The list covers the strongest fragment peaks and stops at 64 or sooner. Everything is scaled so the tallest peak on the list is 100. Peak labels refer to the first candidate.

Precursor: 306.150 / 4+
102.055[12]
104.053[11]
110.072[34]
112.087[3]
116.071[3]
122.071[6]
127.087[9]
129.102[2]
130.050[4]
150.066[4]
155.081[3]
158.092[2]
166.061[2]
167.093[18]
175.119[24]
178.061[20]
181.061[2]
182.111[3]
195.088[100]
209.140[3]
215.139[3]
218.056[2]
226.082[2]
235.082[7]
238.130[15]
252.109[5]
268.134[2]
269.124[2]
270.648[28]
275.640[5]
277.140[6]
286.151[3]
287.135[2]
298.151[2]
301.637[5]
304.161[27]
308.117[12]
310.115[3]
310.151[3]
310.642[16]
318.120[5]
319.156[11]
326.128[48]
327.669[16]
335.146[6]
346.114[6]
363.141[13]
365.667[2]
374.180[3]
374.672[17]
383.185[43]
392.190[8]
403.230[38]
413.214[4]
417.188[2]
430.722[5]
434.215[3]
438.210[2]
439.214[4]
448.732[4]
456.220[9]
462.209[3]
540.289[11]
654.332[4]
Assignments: 175.119 -> y1+; 304.161 -> y2+; 403.230 -> y3+; 540.289 -> y4+; 270.648 -> y4++; 654.332 -> y5+; 327.669 -> y5++; 392.190 -> y6++; 448.732 -> y7++; 195.088 -> b2+; 326.128 -> b3+; 439.214 -> b4+; 158.092 -> y1-NH3+; 286.151 -> y2-H2O+; 287.135 -> y2-NH3+; 319.156 -> y5-NH3++; 383.185 -> y6-H2O++; 308.117 -> b3-H2O+; 167.093 -> a2+; 252.109 -> internal-NH; 102.055 -> imm. E; 104.053 -> imm. M; 110.072 -> imm. H; 112.087 -> imm. R-NH3
Sequence: GHMLENHVER
P(correct): 0.99
Modified residues: none
Chemical formula: C50H80N18O16S
Theoretical neutral mass: 1220.5720 Da
Share of listed intensity explained: 69%
Backbone bonds with an ion: 8 of 9
Species: Homo sapiens
Order taken from the database: G1-H2

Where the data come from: The sample was sourced from Homo sapiens. Sample conditions: material: blood plasma; clinical group: obesity; extract: undepleted plasma digest. Proteins were subjected to digestion with trypsin. Tandem mass spectra were obtained by HCD.